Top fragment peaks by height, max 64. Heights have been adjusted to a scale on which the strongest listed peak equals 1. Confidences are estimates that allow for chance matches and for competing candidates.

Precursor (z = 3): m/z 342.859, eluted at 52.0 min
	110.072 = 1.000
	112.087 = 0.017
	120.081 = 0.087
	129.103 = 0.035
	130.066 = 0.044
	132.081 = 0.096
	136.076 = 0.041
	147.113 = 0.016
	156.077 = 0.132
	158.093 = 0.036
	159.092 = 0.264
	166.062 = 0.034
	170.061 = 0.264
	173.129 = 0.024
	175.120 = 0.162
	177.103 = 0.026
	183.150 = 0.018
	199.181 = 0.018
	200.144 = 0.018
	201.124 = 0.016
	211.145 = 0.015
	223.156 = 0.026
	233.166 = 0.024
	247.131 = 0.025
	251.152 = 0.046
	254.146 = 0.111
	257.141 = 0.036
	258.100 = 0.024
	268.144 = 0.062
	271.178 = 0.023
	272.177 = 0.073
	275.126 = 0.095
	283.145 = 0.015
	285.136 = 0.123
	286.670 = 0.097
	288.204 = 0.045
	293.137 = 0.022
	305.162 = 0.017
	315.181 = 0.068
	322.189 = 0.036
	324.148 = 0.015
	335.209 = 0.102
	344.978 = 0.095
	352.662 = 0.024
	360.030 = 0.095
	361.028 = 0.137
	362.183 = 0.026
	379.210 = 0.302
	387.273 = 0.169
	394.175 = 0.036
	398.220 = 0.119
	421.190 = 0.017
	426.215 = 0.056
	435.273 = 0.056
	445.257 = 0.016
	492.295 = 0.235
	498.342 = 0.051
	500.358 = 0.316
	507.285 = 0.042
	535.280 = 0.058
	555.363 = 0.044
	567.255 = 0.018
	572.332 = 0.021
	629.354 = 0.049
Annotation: 175.12 [y1 +R]; 322.19 [y2 +F]; 379.21 [y3 +G]; 492.30 [y4 +L]; 629.35 [y5 +H]; 315.18 [y5^2+]; 445.26 [y7^2+ +FL]; 285.14 [b2 +HF]; 398.22 [b3 +L]; 535.28 [b4 +H]; 268.14 [b4^2+]; 158.09 [y1-NH3]; 305.16 [y2-NH3]; 362.18 [y3-NH3]; 257.14 [a2]; 507.29 [a4]; 223.16 [LH-CO internal]; 251.15 [LH internal]; 110.07 [immonium H]; 112.09 [immonium R-NH3]; 120.08 [immonium F]
Rank 1: HFLHLGFR [0.99]
Modified residues: none
Monoisotopic mass: 1025.5559 Da
Matched intensity: 47%
Taxon: Homo sapiens
Neutral mass: 1025.555 Da
Order not shown by the fragments: none

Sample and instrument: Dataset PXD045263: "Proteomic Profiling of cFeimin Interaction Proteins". The sample was sourced from Homo sapiens. Experimental condition: strain: HSkMC; material: skeletal muscle cells; genotype: overexpression of Flag-tagged cFeimin; treatment: adenoviral infection; bait Flag-cFeimin; time: 48 h differentiation; extract: anti-Flag (DYKDDDK) agarose pull-down; fraction: gel region 50-75 kDa. Protein cleavage by trypsin. Note that the data were acquired on Orbitrap Fusion with HCD fragmentation.